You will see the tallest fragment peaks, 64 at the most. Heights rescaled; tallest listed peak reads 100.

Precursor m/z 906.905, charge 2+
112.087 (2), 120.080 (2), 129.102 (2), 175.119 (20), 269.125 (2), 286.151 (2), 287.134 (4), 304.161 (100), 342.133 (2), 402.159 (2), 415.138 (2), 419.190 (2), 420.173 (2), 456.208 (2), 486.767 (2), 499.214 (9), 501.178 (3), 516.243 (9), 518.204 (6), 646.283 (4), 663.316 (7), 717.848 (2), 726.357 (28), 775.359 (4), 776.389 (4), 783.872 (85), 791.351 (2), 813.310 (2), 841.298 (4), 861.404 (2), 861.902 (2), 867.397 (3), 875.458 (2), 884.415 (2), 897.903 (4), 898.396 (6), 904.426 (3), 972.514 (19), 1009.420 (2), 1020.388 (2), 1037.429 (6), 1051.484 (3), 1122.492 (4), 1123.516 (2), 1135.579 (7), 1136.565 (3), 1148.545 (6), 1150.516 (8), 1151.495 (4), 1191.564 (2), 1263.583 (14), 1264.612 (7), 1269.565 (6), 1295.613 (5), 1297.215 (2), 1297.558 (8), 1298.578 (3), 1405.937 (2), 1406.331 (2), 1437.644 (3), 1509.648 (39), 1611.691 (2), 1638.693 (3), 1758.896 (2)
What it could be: {"MDDRC(+57.02)YPVIFPDER": "99%"}
Chemical formula: C78H117N21O25S2 | Calculated monoisotopic mass: 1811.7971 Da
Assigned peaks: {"y2": 304.161, "y12++": 783.872, "b12": 1509.648, "y11++": 726.357, "y1": 175.119, "y8": 972.514, "y4-NH3": 499.214, "y4": 516.243, "b10": 1297.558, "b9": 1150.516, "y5": 663.316, "y9": 1135.579, "precursor-NH3++": 898.396, "b8": 1037.429, "b4": 518.204, "y10": 1295.613, "y12-NH3++": 775.359, "y2-NH3": 287.134, "precursor-H2O++": 897.903, "b6": 841.298, "y6": 776.389, "y5-NH3": 646.283, "b13": 1638.693, "b4-NH3": 501.178, "y11-NH3++": 717.848, "a8": 1009.420, "y2-H2O": 286.151, "y3-NH3": 402.159, "Imm-F": 120.080, "y8++": 486.767, "Imm-R-NH3": 112.087, "b8-NH3": 1020.388, "y3": 419.190, "y7": 875.458}

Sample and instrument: Recorded for this sample: run type: standard. Fragmentation | HCD. These are synthetic peptides, not a digest.